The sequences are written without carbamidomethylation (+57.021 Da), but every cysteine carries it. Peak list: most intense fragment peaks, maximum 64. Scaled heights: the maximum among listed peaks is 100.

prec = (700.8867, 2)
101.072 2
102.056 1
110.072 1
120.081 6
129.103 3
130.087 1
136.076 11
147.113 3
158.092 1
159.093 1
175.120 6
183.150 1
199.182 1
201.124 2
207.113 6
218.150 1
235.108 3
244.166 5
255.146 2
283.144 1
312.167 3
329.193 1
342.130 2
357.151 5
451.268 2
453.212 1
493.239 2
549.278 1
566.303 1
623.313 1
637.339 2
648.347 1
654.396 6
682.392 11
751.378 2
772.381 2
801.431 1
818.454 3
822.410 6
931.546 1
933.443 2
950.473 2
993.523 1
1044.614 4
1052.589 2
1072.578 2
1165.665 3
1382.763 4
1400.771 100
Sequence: [Formyl]-RGDIIGIVGYPGR 85%
Modified residues: formylation on the N-terminus | Monoisotopic mass: 1399.7572 Da | Precursor error: +1.2 ppm | Bond coverage: 7 of 12 | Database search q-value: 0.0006 | From protein: lysine--tRNA ligase (SMACR_01083, A0A8S8ZWU0) | Precursor neutral mass: 1399.759 Da | Residues whose order the peaks leave open: R1-D3, G6-I7, G9-Y10, P11-G12
Ion assignments:
m/z 136.076: immonium Y
m/z 158.092: y1-NH3
m/z 175.120: y1
m/z 312.167: y3-NH3
m/z 329.193: y3
m/z 357.151: b3
m/z 453.212: b4-NH3
m/z 549.278: y5
m/z 623.313: b6-NH3
m/z 648.347: y6
m/z 801.431: y8-NH3
m/z 818.454: y8
m/z 931.546: y9
m/z 1044.614: y10
m/z 1072.578: b10
m/z 1400.771: precursor

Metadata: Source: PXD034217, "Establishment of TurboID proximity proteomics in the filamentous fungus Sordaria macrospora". Origin (species): Sordaria macrospora. Sample conditions: material: mycelium; medium: Sordaria Westergaard's medium with 50 nM biotin and 40 mg/L arginine; time: 4 days growth; treatment: biotin boost 10 µM, 30 min; extract: biotin affinity purification (Strep-Tactin). Digestion protease: trypsin. Instrument for these spectra: Q Exactive HF. Fragment m/z values are singly charged equivalents where a charge could be assigned, and as recorded otherwise.